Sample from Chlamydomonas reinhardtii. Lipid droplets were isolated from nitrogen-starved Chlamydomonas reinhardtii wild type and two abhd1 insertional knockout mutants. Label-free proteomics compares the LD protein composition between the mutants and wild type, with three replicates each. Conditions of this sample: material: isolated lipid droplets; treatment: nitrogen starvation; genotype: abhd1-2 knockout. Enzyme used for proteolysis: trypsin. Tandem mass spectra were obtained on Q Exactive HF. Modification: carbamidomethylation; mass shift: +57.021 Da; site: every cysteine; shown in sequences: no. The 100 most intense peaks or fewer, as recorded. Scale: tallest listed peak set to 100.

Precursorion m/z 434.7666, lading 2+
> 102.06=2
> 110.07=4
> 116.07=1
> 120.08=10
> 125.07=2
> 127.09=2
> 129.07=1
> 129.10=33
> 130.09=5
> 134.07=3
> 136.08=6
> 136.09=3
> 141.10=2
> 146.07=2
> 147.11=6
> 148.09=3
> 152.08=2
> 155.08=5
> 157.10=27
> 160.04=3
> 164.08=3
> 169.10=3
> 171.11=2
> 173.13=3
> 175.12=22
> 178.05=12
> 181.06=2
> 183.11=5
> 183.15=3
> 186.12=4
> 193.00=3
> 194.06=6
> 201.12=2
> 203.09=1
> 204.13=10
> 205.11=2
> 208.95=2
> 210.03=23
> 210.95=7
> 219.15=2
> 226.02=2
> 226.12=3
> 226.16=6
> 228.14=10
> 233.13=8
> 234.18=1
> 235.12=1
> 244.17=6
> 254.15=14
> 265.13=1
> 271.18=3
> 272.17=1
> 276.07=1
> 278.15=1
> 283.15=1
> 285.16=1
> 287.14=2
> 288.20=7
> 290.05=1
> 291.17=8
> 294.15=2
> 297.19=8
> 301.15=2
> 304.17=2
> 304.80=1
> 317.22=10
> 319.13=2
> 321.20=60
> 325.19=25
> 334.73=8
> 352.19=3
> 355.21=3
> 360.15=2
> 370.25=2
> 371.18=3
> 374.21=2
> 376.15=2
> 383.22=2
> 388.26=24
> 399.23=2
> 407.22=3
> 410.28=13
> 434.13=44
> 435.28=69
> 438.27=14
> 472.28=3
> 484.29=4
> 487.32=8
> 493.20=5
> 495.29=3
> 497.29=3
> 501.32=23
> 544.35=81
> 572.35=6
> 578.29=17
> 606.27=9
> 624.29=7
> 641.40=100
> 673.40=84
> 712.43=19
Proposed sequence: GVAPGVALGK
Match confidence: confident
Next best: n/a
Share of listed intensity explained: 49% | Backbone bonds with an ion: 8 of 9 | Precursor neutral mass: 867.519 Da | Residues whose order the peaks leave open: G1-V2
Explained peaks: 147.11 (y(1)), 204.13 (y(2)), 317.22 (y(3)), 388.26 (y(4)), 487.32 (y(5)), 244.17 (y(5)++), 544.35 (y(6)), 641.40 (y(7)), 321.20 (y(7)++), 712.43 (y(8)), 157.10 (b(2)), 228.14 (b(3)), 325.19 (b(4)), 130.09 (y(1)-NH3), 186.12 (y(2)-H2O), 370.25 (y(4)-H2O), 129.10 (a(2)), 297.19 (a(4)), 127.09 (internal PG-CO), 141.10 (internal AP-CO), 155.08 (internal PG), 169.10 (internal AP), 171.11 (internal VA), 226.12 (internal APG), 254.15 (internal PGV), 438.27 (internal PGVAL), 495.29 (internal PGVALG)